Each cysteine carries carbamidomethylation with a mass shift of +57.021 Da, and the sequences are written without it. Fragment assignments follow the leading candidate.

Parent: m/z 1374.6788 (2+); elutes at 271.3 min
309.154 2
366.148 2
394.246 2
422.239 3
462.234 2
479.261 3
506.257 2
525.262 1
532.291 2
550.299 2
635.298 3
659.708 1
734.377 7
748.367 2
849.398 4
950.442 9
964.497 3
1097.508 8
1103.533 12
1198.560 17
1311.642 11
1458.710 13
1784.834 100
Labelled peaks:
y4	506.257
y5 +E	635.298
y6 +V	734.377
y7 +D	849.398
y8 +T	950.442
y9 +F	1097.508
y10 +T	1198.560
y11 +L	1311.642
y12 +F	1458.710
y15 +PND	1784.834
y19^2	1103.533
b10	964.497
b6-H2O	525.262
internal-PPN	309.154
internal-PPNL	422.239
Rank 1: ATELAGPPNLPNDFLTFTDVETETR (90%)
Mods: none
Formula: C121H186N30O43
Intensity explained: 93%
Bonds covered: 11 of 24
Observed mass: 2747.343 Da

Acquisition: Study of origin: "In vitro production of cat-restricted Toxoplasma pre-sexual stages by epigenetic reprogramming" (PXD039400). Species in the dataset: Homo sapiens and Toxoplasma gondii RH. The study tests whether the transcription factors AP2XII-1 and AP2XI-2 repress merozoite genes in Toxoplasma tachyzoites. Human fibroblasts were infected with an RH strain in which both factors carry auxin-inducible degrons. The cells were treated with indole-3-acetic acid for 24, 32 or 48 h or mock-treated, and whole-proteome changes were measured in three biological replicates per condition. Enzymatic digestion was performed using trypsin. Instrument | Q Exactive HF.